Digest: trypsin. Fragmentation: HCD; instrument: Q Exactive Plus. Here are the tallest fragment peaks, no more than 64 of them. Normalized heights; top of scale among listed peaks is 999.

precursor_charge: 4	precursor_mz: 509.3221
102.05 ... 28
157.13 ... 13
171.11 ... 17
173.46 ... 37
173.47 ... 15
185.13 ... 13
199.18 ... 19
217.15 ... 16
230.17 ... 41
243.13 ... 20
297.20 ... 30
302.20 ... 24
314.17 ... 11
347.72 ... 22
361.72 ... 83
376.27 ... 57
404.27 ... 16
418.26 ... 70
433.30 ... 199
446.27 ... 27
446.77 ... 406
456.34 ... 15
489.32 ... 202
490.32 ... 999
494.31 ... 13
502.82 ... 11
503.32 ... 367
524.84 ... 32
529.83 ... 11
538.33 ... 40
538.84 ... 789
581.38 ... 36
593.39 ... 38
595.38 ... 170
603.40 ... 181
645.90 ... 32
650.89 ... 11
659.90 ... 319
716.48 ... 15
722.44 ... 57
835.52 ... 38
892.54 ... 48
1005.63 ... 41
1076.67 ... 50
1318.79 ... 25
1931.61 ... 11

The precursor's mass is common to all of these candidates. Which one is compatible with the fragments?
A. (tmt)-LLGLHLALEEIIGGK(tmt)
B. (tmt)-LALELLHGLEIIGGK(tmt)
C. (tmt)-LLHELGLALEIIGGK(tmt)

Candidate C.

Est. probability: 99%
Identified fragments: 490.32 -> y(3), 538.84 -> b(8)^2+, 446.77 -> b(6)^2+, 503.32 -> b(7)^2+, 659.90 -> b(10)^2+, 433.30 -> y(2), 603.40 -> y(4), 595.38 -> b(9)^2+, 361.72 -> b(4)^2+, 418.26 -> b(5)^2+, 722.44 -> b(4), 376.27 -> y(1), 1076.67 -> b(8), 892.54 -> b(6), 1005.63 -> b(7), 230.17 -> tag ion, 835.52 -> b(5), 593.39 -> b(3), 297.20 -> b(3)^2+, 102.05 -> imm E, 1318.79 -> b(10), 302.20 -> y(4)^2+, 243.13 -> internal EL, 171.11 -> internal LG, 217.15 -> y(2)^2+, 456.34 -> b(2), 716.48 -> y(5), 157.13 -> internal LA-CO, 494.31 -> b(7)-H2O^2+, 185.13 -> internal LA, 650.89 -> b(10)-H2O^2+, 314.17 -> internal ALE, 529.83 -> b(8)-H2O^2+